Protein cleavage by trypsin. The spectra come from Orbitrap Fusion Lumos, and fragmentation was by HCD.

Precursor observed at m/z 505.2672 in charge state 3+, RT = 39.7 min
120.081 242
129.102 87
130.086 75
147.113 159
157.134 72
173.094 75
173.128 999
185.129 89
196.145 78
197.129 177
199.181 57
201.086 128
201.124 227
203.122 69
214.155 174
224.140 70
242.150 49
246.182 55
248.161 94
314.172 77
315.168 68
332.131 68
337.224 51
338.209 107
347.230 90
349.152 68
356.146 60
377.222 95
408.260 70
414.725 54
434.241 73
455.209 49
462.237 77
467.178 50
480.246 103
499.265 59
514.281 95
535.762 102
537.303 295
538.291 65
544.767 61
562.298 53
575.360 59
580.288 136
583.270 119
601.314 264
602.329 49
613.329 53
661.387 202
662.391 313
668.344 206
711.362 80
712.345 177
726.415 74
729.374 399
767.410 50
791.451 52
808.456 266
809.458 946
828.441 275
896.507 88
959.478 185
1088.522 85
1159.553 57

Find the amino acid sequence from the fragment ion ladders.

For the precursor at m/z 505.2672 in charge state 3+, the neutral mass is 1512.780 Da.

Reading the y ions from the C-terminus, with water plus a proton (19.018) as the start:
y1 147.113: +128.095 = K
y2 246.182: +99.069 = V
y3 377.222: +131.040 = M
y4 514.281: +137.059 = H
y5 601.314: +87.033 = S
y6 729.374: +128.060 = Q
y7 828.441: +99.067 = V
y8 959.478: +131.037 = M
y9 1088.522: +129.044 = E
y10 1159.553: +71.031 = A
Mass difference, last y ion to MH+: 354.23 = a gap of unknown composition

Sequence with mass gaps: <354.23>AEMVQSHMVK.

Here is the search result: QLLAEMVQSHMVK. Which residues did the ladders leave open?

- QLL: calculated 354.227, observed 354.23
Calculated mass 1512.779 Da; observed 1512.780 Da.

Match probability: 99%
Fragment assignments: 147.113 -> y1, 246.182 -> y2, 377.222 -> y3, 514.281 -> y4, 601.314 -> y5, 729.374 -> y6, 828.441 -> y7, 414.725 -> y7^2+, 959.478 -> y8, 480.246 -> y8^2+, 1088.522 -> y9, 544.767 -> y9^2+, 1159.553 -> y10, 580.288 -> y10^2+, 242.150 -> b2, 129.102 -> y1-H2O, 130.086 -> y1-NH3, 711.362 -> y6-H2O, 712.345 -> y6-NH3, 535.762 -> y9-H2O^2+, 224.140 -> b2-H2O, 337.224 -> b3-H2O, 338.209 -> b3-NH3, 408.260 -> b4-H2O, 537.303 -> b5-H2O, 538.291 -> b5-NH3, 668.344 -> b6-H2O, 767.410 -> b7-H2O, 214.155 -> a2, 499.265 -> precursor-H2O^3+, 157.134 -> int(LA-CO), 173.094 -> int(AE-CO), 185.129 -> int(LA), 201.086 -> int(AE), 314.172 -> int(LAE), 315.168 -> int(VQS), 332.131 -> int(AEM), 455.209 -> int(SHMV)